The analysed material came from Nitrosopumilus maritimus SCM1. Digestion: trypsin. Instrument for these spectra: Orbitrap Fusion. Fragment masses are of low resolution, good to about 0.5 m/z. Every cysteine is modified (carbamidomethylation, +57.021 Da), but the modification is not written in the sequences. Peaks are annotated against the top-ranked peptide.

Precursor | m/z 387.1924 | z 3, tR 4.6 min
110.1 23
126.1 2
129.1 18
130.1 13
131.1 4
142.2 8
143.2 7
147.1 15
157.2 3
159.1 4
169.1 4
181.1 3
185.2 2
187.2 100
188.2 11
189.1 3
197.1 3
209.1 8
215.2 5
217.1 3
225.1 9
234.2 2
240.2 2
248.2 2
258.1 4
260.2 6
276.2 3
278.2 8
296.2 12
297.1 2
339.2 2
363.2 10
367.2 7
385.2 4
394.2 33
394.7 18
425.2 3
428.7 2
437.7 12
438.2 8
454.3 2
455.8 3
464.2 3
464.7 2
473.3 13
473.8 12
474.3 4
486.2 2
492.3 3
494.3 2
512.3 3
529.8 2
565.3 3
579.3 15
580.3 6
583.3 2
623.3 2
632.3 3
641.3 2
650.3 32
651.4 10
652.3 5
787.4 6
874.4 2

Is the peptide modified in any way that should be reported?
No, none.

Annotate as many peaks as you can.
immonium H = 110.1, y1-H2O+ = 129.1, y1+ = 147.1, a2+ = 187.2, b2-H2O+ = 197.1, b2+ = 215.2, y2+ = 276.2, y3+ = 363.2, y7++ = 394.2, y8++ = 437.7, y9++ = 473.3, y10++ = 529.8, y5+ = 579.3, y5+ isotope = 580.3, y6-H2O+ = 632.3, y6+ = 650.3, y6+ isotope = 651.4, y7+ = 787.4, y8+ = 874.4

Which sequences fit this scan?
TIASHASESEK
Chance of being right: 99%

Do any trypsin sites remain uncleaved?
Count: 0.

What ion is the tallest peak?
Peak at m/z 187.2, assigned a2+: the first 2 residues (TI), charge 1+, minus CO.

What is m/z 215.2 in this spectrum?
The ion b2+ accounts for m/z 215.2: the first 2 residues (TI), charge 1+.

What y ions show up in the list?
y1, y2, y3, y5, y6, y7, y8, y9 and y10.